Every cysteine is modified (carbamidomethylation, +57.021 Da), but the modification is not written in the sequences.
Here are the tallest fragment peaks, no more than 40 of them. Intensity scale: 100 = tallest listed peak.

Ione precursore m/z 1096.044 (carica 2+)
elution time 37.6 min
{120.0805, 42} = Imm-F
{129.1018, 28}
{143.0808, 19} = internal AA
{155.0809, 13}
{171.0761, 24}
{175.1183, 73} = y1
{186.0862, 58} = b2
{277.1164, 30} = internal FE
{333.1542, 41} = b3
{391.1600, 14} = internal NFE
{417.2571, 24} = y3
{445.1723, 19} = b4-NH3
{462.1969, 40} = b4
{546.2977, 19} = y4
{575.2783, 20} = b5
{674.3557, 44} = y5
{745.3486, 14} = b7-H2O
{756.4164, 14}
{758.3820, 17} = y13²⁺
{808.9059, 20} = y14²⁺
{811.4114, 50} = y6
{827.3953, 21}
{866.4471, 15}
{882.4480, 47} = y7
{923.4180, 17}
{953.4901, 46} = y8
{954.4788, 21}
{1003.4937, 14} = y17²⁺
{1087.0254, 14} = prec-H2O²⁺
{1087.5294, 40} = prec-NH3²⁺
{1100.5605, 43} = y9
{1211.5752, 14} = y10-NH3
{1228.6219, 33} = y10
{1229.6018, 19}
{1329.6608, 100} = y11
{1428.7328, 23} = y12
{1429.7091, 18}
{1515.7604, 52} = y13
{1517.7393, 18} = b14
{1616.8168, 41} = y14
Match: ANFELTSVTQFAAHQENKR
Assignment confidence: confident, 99%
Lower-ranked matches: nothing close
Modified residues: none
Molecular formula: C95H147N29O31
Backbone bonds with an ion: 16 of 18
From protein: DCC-interacting protein 13-beta (APPL2, Q8NEU8)
Residues: 556-574
Precursor neutral mass: 2190.073 Da

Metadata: Species sampled: Homo sapiens. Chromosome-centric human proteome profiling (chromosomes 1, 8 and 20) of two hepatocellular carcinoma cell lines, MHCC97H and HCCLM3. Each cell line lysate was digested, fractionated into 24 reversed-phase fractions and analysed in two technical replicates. Sample details: run type: fraction series; strain: MHCC97H; material: cells; health: hepatocellular carcinoma; method: Q Exactive, data-dependent LC-MS/MS. Fragment ions were generated by HCD.